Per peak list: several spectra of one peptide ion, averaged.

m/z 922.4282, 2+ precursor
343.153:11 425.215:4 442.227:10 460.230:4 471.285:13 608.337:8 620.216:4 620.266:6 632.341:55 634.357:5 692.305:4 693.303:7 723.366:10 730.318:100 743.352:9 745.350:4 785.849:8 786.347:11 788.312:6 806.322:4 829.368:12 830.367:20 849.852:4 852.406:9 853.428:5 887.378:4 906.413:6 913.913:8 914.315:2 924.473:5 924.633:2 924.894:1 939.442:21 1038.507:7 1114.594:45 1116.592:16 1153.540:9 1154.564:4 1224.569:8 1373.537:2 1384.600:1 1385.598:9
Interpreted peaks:
471.285 y4
608.337 y5
723.366 y6
852.406 y7
939.442 y8
1038.507 y9
1153.540 y10
1224.569 y11
1384.600 y12
785.849 y14 2+
829.368 y15 2+
460.230 b5
620.266 b6
806.322 b8
1373.537 b13
343.153 b4-H2O
442.227 b5-H2O
788.312 b8-H2O
887.378 b9-H2O
913.913 prec-NH3 2+
786.347 y14 2+ iso1
Best match: SVSSVC[Carbamidomethyl]ADVSEDHPNIK (almost certain, 99%)
Mods: carbamidomethylation on C6
Theoretical neutral mass: 1842.8418 Da

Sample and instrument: Sample species: Zea mays. Fragmentation method: CID.